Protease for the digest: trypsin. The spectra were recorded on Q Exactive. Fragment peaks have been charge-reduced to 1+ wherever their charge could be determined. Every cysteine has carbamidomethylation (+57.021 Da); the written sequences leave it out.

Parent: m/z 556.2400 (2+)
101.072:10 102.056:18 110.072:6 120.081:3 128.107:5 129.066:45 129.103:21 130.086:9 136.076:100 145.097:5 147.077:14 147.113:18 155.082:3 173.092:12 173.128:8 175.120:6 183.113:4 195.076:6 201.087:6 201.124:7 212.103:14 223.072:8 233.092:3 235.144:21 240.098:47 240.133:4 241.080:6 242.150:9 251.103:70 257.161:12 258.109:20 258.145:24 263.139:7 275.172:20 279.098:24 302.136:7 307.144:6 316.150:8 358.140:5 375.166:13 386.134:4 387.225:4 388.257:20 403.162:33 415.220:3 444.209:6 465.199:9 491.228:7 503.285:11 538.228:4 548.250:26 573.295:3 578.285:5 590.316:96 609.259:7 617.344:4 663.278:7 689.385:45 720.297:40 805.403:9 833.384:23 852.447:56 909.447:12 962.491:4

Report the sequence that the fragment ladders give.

Precursor (2+) at m/z 556.2400: neutral mass 1110.465 Da.

y ions in order from the C-terminus, measured from water plus a proton (19.018):
y1 147.113: +128.095 = K
y2 307.144: +160.031 = C(+57.02)
y4 491.228: +184.084 = a gap that may be P + S (this step gives no order)
y5 548.250: +57.022 = G
y6 663.278: +115.028 = D
y7 720.297: +57.019 = G
y8 833.384: +113.087 = L/I
The whole peptide (MH+) lies 278.09 above the last y ion, matching a gap that may be D + Y, or M + M(+15.99) (this step gives no order)

That gives {278.09}LGDG{184.084}CK; these steps do not settle the rest. Any L could be I.

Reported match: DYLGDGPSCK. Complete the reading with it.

278.09 = DY (calculated 278.090)
184.084 = PS (calculated 184.085)
Peptide mass: 1110.465 Da (calculated).

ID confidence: 0.99
Assigned peaks: 147.11 y1; 307.14 y2; 491.23 y4; 548.25 y5; 663.28 y6; 720.30 y7; 833.38 y8; 279.10 b2; 129.10 y1-H2O; 130.09 y1-NH3; 251.10 a2; 136.08 Imm-Y